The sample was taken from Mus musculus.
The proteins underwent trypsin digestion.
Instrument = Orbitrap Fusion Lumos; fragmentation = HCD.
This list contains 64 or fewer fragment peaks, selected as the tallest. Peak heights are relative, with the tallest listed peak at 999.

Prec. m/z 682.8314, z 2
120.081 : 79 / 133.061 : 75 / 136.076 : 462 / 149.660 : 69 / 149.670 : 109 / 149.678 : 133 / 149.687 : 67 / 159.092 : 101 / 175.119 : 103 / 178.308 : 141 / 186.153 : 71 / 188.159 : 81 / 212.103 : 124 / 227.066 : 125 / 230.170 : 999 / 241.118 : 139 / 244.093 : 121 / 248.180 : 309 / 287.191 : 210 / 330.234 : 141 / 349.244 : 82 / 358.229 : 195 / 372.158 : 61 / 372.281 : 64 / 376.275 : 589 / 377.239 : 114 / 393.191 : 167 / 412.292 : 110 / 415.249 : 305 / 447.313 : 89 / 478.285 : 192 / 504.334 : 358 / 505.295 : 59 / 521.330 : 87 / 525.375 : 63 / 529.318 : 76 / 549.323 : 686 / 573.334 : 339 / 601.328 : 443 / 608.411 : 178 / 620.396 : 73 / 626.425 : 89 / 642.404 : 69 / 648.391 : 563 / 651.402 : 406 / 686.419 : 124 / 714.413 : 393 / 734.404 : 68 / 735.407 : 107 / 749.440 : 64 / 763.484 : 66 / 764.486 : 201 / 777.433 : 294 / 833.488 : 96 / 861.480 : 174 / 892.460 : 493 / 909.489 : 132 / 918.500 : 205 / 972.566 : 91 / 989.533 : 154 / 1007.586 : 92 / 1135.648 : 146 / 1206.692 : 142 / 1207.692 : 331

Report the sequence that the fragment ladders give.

A neutral mass of 1363.648 Da follows from the precursor at m/z 682.8314 with charge 2+.

From the N-terminus, the b series, with one proton (1.007) as its origin:
b1 377.239: +376.232 = F with the terminal +229.16
b2 478.285: +101.046 = T
b3 549.323: +71.038 = A
b4 648.391: +99.068 = V
b5 777.433: +129.042 = E
b6 892.460: +115.027 = D
How far from the last b ion to MH+ minus water? 454.18 = residues not identified by this step

Sequence with mass gaps: (tmt)-FTAVED(454.18 Da).

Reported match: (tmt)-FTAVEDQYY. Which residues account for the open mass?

454.18 Da is QYY, whose residues add up to 454.185.
Peptide mass: 1363.650 Da (calculated).

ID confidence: probable
Labelled peaks:
120.081 Imm-F
136.076 Imm-Y
230.170 intact tag
349.244 a1
377.239 b1
478.285 b2
521.330 a3
549.323 b3
620.396 a4
648.391 b4
749.440 a5
777.433 b5
892.460 b6